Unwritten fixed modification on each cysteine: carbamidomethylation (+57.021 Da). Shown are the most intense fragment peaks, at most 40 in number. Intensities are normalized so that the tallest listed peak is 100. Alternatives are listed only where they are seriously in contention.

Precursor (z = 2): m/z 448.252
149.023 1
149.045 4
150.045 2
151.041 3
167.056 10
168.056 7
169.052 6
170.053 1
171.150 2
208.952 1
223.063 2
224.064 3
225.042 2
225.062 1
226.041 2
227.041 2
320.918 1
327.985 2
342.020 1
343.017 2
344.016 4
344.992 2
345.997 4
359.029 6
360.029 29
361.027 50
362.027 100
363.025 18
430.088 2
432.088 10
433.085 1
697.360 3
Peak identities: a2 (171.150); y6 (697.360)
Proposed peptides:
#1 VVNADLHK 60%
#2 something else 40%

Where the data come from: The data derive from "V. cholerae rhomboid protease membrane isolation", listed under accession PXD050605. The biological source of the sample is Vibrio cholerae O1 biovar El Tor str. N16961. Cells lysed by French Press, membranes pelleted by ultracentrifugation, SDS-PAGE gel cut into 10 bands, in-gel trypsin digestion, nanoLC-MS/MS on Orbitrap Fusion Lumos, data-dependent acquisition. Recorded for this sample: strain: N16961; material: membrane fraction; fraction: gel band 10. Enzyme used for proteolysis: trypsin. The experiment used Orbitrap Fusion Lumos as its mass spectrometer.